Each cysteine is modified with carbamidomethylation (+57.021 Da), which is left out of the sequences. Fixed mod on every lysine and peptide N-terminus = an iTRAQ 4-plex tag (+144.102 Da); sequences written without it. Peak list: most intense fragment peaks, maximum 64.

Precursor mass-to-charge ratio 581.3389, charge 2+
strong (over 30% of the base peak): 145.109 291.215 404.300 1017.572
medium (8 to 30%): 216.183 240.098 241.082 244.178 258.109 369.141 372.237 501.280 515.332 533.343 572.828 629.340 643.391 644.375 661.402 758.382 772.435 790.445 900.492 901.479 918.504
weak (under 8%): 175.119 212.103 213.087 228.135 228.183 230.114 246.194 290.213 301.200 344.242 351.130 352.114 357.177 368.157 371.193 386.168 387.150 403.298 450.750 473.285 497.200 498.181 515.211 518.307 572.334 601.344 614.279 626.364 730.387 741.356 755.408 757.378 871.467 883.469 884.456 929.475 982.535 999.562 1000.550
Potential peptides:
- VQEQELK - 99%
Modifications: only the fixed ones
Formula: C45[13C]6H88N12[15N]2O16
Monoisotopic mass: 1160.6645 Da
Precursor error: -1.1 ppm
Share of listed intensity explained: 84%
Bond coverage: 6 of 6
Protein's organism: Mus musculus
Order not fixed by the main ion series: none
Marked peaks: 145.109 intact tag, 216.183 a1, 230.114 int. QE-CO, 240.098 int. QE-H2O, 244.178 b1, 258.109 int. QE, 291.215 y1, 344.242 a2, 368.157 int. QEQ-H2O, 369.141 int. EQE-H2O, 371.193 int. QEL, 372.237 b2, 386.168 int. QEQ, 387.150 int. EQE, 404.300 y2, 450.750 y6-H2O²⁺, 473.285 a3, 501.280 b3, 515.211 int. QEQE, 515.332 y3-H2O, 533.343 y3, 572.334 prec-H2O²⁺, 572.828 prec-NH3²⁺, 601.344 a4, 629.340 b4, 643.391 y4-H2O, 644.375 y4-NH3, 661.402 y4, 730.387 a5, 741.356 b5-NH3, 758.382 b5, 772.435 y5-H2O, 790.445 y5, 871.467 b6, 900.492 y6-H2O, 901.479 y6-NH3, 918.504 y6

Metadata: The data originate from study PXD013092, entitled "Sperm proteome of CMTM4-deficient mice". Source species: Mus musculus. Digestion enzyme: trypsin. Instrument for these spectra: Q Exactive.